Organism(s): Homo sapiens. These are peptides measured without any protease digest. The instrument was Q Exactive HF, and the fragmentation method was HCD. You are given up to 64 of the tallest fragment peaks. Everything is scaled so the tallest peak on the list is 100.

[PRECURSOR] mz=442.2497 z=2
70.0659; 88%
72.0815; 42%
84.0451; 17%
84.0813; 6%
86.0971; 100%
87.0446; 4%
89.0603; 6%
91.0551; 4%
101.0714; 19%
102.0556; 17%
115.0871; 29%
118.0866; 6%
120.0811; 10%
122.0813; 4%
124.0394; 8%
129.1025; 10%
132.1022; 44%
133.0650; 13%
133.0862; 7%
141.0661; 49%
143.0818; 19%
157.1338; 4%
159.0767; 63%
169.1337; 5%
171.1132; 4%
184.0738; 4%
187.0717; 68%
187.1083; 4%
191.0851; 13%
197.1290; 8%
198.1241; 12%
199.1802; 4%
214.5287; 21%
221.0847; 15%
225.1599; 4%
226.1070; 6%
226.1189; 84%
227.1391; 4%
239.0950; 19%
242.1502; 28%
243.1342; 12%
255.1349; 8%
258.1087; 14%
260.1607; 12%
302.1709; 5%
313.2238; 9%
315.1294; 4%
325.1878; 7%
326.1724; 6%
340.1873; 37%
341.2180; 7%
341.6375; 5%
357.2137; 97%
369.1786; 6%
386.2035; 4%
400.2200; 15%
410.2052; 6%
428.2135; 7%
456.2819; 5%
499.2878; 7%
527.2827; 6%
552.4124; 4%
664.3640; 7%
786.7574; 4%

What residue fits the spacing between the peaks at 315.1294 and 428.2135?
Spacing 113.0841 -> leucine or isoleucine (L/I), residue mass 113.0841.

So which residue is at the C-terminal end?
Leucine or isoleucine (L/I).

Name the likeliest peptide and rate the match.
GEAGLVPQL
How sure: near certain
Not ruled out: none in contention

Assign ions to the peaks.
| m/z | ion |
|---|---|
| 132.1022 | y1 |
| 260.1607 | y2 |
| 357.2137 | y3 |
| 456.2819 | y4 |
| 187.0717 | b2 |
| 258.1087 | b3 |
| 315.1294 | b4 |
| 428.2135 | b5 |
| 527.2827 | b6 |
| 242.1502 | y2-H2O |
| 243.1342 | y2-NH3 |
| 340.1873 | y3-NH3 |
| 410.2052 | b5-H2O |
| 159.0767 | a2 |
| 400.2200 | a5 |
| 499.2878 | a6 |
| 169.1337 | internal VP-CO |
| 171.1132 | internal GL |
| 197.1290 | internal VP |
| 198.1241 | internal PQ-CO |
| 226.1189 | internal PQ |
| 325.1878 | internal VPQ |
| 341.2180 | internal AGLV |
| 70.0659 | imm. P |
| 72.0815 | imm. V |
| 84.0451 | imm. E-H2O |
| 86.0971 | imm. L/I |
| 101.0714 | imm. Q |
| 102.0556 | imm. E |

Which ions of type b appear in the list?
b2, b3, b4, b5 and b6.

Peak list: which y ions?
y1, y2, y3 and y4.